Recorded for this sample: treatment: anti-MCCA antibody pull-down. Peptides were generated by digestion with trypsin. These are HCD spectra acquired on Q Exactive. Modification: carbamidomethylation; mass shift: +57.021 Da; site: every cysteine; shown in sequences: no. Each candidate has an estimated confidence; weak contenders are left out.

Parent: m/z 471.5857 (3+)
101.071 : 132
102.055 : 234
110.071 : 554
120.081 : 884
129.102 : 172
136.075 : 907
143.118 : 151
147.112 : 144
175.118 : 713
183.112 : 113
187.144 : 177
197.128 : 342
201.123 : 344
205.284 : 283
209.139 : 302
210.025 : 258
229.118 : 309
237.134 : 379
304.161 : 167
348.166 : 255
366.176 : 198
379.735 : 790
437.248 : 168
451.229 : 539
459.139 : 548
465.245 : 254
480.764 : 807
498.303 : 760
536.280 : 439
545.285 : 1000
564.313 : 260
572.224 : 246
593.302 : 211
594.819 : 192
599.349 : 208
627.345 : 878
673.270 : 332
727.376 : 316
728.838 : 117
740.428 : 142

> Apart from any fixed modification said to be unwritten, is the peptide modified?
Yes, it carries cyclisation to pyroglutamate on the N-terminus.

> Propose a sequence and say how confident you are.
[Gln->pyro-Glu]-QLVESDINSLRR (0.99)

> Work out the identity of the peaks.
y1 175.118
y6++ 379.735
y7++ 437.248
y8++ 480.764
y9++ 545.285
y10++ 594.819
y9-H2O++ 536.280
a2 197.128
imm. Q 101.071
imm. E 102.055

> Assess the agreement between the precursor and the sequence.
The calculated m/z equals 471.5879; accordingly, the error equals -4.7 ppm.